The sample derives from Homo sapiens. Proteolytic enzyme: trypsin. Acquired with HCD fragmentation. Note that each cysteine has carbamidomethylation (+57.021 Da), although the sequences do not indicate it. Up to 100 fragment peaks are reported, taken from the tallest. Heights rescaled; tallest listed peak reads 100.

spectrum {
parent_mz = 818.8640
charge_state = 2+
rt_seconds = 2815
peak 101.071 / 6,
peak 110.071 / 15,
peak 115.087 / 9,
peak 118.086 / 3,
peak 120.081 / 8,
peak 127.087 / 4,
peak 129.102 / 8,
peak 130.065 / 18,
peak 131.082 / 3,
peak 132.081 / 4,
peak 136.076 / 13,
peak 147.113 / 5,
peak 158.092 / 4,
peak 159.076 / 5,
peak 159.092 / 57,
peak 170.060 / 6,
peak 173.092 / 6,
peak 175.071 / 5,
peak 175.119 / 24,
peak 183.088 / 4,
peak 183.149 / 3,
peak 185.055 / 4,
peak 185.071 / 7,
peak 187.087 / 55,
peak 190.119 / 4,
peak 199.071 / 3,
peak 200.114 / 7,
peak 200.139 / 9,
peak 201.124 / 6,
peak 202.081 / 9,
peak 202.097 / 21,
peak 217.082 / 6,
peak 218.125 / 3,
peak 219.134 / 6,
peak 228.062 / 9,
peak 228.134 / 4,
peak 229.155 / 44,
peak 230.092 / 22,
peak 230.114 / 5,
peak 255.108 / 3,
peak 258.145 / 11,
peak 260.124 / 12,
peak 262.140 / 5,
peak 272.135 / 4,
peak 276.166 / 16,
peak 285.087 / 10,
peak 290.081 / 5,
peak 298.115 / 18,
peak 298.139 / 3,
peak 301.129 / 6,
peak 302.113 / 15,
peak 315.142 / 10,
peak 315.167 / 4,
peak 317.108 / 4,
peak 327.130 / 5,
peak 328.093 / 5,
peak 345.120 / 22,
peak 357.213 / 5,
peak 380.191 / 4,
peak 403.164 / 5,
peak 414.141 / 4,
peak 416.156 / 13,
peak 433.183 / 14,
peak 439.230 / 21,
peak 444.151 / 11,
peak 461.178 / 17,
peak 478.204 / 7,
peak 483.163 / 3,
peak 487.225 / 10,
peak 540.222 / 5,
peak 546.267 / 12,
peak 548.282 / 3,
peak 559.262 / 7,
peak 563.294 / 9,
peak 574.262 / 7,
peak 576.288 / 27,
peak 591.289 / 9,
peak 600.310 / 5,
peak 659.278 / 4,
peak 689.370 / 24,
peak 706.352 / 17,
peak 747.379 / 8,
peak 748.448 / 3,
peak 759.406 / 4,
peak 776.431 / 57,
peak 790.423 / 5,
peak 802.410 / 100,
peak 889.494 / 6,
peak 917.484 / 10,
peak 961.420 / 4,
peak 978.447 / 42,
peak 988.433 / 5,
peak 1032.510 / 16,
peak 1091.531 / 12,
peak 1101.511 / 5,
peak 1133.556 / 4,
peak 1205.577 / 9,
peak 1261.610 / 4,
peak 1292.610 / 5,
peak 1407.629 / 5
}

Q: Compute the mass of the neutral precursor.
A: (m/z − 1.00728) × 2 = 1635.713 Da.

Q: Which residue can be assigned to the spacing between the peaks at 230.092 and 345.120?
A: Between the peaks lies a gap of 115.028, matching aspartate (D), for which the residue mass is 115.027.

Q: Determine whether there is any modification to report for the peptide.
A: Yes. Modification list: carbamylation on the N-terminus.

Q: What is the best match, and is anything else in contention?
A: [Carbamyl]-WDSNICELHYTR (confidence 99%)

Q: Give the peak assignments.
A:
- 110.071: Imm-H
- 136.076: Imm-Y
- 158.092: y1-NH3+
- 159.092: Imm-W
- 175.119: y1+
- 202.097: a1+
- 230.092: b1+
- 276.166: y2+
- 315.167: internal SNI
- 317.108: internal DSN
- 345.120: b2+
- 380.191: internal ELH
- 403.164: internal ICE
- 414.141: b3-H2O+
- 439.230: y3+
- 540.222: internal CELH
- 546.267: y8++
- 559.262: y4-NH3+
- 576.288: y4+
- 659.278: b5+
- 689.370: y5+
- 961.420: y7-NH3+
- 978.447: y7+
- 1091.531: y8+
- 1205.577: y9+
- 1292.610: y10+
- 1407.629: y11+

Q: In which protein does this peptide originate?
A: E3 ubiquitin-protein ligase RNF213 (RNF213, Q63HN8), residues 413 to 424.